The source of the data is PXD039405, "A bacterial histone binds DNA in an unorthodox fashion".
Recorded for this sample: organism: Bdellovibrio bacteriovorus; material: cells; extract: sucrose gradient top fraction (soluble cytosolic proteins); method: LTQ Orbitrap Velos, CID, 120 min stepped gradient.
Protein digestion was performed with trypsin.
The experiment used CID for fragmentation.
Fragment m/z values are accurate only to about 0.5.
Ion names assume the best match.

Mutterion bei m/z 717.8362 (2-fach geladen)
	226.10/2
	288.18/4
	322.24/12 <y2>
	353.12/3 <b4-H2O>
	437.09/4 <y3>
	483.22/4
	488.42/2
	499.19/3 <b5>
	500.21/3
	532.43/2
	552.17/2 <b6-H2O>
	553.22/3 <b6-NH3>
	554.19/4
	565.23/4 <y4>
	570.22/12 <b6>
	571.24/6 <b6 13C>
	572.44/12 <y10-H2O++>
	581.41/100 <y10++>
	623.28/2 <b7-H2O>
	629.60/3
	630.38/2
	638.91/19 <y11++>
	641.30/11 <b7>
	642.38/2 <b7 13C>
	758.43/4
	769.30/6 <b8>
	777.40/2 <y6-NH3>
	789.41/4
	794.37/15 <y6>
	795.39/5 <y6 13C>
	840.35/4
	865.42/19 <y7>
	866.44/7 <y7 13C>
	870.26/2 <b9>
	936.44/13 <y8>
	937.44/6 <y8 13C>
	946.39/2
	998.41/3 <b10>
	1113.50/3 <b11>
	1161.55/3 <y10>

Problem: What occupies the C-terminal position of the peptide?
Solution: Arginine, written R.

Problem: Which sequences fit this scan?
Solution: SADPQAAQTQDFR (99%)

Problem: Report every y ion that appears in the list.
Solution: y2, y3, y4, y6, y7, y8, y10 and y11.

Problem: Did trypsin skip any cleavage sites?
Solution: None were missed.